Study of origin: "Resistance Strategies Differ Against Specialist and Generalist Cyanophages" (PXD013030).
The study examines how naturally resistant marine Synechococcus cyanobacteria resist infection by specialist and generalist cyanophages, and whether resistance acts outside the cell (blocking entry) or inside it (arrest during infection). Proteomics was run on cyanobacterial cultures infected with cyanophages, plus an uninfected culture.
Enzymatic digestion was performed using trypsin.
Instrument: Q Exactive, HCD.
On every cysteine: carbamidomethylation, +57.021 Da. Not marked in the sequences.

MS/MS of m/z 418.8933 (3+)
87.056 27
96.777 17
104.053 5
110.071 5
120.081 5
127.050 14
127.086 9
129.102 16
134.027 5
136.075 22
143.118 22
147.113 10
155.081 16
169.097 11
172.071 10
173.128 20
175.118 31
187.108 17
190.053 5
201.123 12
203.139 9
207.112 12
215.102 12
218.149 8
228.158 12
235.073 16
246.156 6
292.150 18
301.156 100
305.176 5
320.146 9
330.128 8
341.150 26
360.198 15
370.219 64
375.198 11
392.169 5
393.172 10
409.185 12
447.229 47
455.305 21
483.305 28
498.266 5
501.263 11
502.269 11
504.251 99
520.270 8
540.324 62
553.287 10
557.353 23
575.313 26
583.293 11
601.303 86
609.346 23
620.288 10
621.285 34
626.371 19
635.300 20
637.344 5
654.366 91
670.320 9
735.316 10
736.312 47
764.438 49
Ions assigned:
175.118 y1 +R
360.198 y3 +GQ
447.229 y4 +S
504.251 y5 +G
601.303 y6 +P
301.156 y6^2
370.219 b3 +RVN
483.305 b4 +I
540.324 b5 +G
654.366 b6 +N
583.293 y6-H2O
292.150 y6-H2O^2
120.081 b2-NH3^2
637.344 b6-NH3
455.305 a4
626.371 a6
127.086 int(PG-CO)
155.081 int(PG)
172.071 int(GN)
87.056 immonium N
What it could be:
1. RVNIGNPGSGQR 0.99
Modifications: none; Formula: C50H87N21O17; Intensity explained: 55%; Bonds covered: 8 of 11; Precursor neutral mass: 1253.658 Da